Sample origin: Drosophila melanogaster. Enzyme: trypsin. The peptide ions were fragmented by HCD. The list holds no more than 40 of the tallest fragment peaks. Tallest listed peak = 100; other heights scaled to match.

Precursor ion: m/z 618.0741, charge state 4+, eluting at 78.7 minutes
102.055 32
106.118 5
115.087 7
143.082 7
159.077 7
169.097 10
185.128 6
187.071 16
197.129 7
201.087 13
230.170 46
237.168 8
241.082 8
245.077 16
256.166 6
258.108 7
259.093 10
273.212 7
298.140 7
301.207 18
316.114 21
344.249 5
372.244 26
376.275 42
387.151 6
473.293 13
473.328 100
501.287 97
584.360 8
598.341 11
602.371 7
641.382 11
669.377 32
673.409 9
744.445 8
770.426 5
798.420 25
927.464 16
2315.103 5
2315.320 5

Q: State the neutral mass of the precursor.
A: Neutral mass = 4 × (m/z − 1.00728) = 2468.267 Da.

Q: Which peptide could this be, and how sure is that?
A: (tmt)-AAEPAEELDAADEALAAEPK(tmt)
Conf.: 0.99
Alternatives: -

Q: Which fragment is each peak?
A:
473.328  y2
501.287  b3
230.170  intact tag
376.275  y1
669.377  b5
102.055  imm. E
372.244  b2
798.420  b6
316.114  internal-ADE
301.207  b1
927.464  b7
245.077  internal-DE
187.071  internal-DA
473.293  a3
201.087  internal-AE
598.341  b4
641.382  a5
169.097  internal-PA
259.093  internal-EE
673.409  y4
744.445  y5
584.360  y3-H2O
237.168  y2^2
241.082  internal-EE-H2O
258.108  internal-DAA
143.082  internal-AA
273.212  a1
298.140  internal-AEP
115.087  internal-AA-CO
159.077  internal-DA-CO
602.371  y3
387.151  internal-AADE
185.128  internal-AL
256.166  internal-ALA
770.426  a6
344.249  a2

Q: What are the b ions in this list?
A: b1, b2, b3, b4, b5, b6 and b7.

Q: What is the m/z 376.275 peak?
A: m/z 376.275 is labelled y1, which refers to the last residue (K), charge 1+.

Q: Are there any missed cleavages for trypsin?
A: No missed cleavages.

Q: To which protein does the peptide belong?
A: Elongation factor 1-gamma (eEF1gamma, Q9NJH0), residues 252 to 271.